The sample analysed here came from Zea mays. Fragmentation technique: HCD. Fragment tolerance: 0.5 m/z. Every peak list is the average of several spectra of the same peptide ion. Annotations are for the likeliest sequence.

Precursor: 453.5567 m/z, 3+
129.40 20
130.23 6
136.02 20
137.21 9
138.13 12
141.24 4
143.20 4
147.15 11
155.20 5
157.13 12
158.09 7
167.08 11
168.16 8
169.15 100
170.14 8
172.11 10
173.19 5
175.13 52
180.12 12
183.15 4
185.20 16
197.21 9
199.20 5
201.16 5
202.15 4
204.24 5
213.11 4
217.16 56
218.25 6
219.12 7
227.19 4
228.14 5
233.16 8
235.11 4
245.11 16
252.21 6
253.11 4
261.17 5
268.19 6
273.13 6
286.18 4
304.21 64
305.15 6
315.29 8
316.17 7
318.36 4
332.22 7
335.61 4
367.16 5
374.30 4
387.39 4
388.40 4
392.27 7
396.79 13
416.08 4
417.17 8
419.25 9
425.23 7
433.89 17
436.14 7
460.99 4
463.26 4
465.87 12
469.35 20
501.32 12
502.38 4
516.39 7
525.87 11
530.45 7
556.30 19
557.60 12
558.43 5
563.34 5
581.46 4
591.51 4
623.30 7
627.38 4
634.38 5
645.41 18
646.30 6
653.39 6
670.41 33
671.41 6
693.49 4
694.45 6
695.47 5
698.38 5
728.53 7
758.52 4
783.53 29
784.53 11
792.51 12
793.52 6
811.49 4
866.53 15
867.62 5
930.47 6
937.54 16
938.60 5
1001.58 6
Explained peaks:
175.13	y(1)+ +R
304.21	y(2)+ +E
419.25	y(3)+ +D
556.30	y(4)+ +H
670.41	y(5)+ +N
783.53	y(6)+ +L
392.27	y(6)++
930.47	y(7)+ +M(ox)
465.87	y(7)++
1001.58	y(8)+ +A
501.32	y(8)++
245.11	b(2)+ +LM
157.13	y(1)-H2O+
227.19	b(2)-H2O+
217.16	a(2)+
784.53	y(6)+ iso1
Sequence: LMLAM(ox)LNHDER (near certain)
Formula: C56H95N17O18S2; Calculated mass: 1357.6482 Da; Matched intensity: 33%; Order not fixed by the main ion series: L1-M2